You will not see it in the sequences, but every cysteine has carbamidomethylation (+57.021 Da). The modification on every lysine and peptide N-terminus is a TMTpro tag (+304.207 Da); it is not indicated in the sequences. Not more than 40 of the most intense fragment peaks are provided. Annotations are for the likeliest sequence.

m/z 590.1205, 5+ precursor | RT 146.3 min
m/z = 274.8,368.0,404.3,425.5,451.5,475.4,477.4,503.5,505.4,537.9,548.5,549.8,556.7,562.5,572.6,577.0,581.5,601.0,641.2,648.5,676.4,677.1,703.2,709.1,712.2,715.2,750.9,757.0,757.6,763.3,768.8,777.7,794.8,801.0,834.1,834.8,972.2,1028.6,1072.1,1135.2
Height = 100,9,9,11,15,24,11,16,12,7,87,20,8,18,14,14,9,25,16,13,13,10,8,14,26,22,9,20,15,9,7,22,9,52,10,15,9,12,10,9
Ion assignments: 451.5 -> y1; 548.5 -> y2; 274.8 -> y2++; 503.5 -> y7++; 577.0 -> y8++; 641.2 -> y9++; 763.3 -> y11++; 404.3 -> b1; 475.4 -> b2; 712.2 -> b11++; 777.7 -> b12++; 834.1 -> b13++; 703.2 -> b11-H2O++; 768.8 -> b12-H2O++
Plausible peptides: {"VAMQDATAQMAMLQFISSGLPK": "very likely"}
Chemical formula: C117[13C]14H218N28[15N]4O37S3
Calculated monoisotopic mass: 2945.5674 Da
Error: -0.4 ppm
Explained intensity: 49%
Bond coverage: 9 of 21
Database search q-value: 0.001
Protein's organism: Mus musculus
Observed mass: 2945.566 Da
Order taken from the database: M3-A11, I16-L20

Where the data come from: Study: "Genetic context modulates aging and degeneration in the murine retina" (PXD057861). The sample was taken from Mus musculus. The digesting enzyme was trypsin. MS instrument: Orbitrap Eclipse | fragmentation: CID. MS2 resolution: low (0.5 m/z tolerance).